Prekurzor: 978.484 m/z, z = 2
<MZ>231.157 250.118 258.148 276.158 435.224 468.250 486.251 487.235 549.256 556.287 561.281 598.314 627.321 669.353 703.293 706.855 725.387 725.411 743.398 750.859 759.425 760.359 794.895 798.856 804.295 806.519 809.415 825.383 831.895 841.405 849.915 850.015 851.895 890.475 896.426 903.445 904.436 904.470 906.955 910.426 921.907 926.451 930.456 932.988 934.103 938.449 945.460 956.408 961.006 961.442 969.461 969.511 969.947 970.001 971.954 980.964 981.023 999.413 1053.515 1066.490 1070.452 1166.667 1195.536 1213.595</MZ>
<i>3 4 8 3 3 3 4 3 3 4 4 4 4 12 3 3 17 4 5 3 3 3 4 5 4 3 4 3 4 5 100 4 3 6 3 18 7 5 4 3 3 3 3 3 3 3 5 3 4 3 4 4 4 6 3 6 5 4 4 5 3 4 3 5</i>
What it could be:
- [+57.0215]-SIPTSTVFYPSDGVATEK, tentative, 40%
- something unlisted, tentative, 60%
Measured neutral mass: 1954.953 Da
Peak assignments:
m/z 258.148: b2
m/z 276.158: y2
m/z 435.224: STVF internal
m/z 725.387: b7-H2O
m/z 743.398: b7
m/z 750.859: y14^2
m/z 841.405: y16-NH3^2
m/z 849.915: y16^2
m/z 890.475: b8
m/z 903.445: y9
m/z 969.461: prec-H2O^2
m/z 1053.515: b9
m/z 1066.490: y10
m/z 1213.595: y11

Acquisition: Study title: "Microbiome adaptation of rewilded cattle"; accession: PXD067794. In terms of species, the sample is from Bos taurus. Recorded for this sample: material: feces; setting: rewilded free-ranging herd, forest and coastal foraging; extract: microbial cell protein, in-gel tryptic digest. Enzyme used for proteolysis: trypsin. Measurements were performed with timsTOF Pro as the instrument.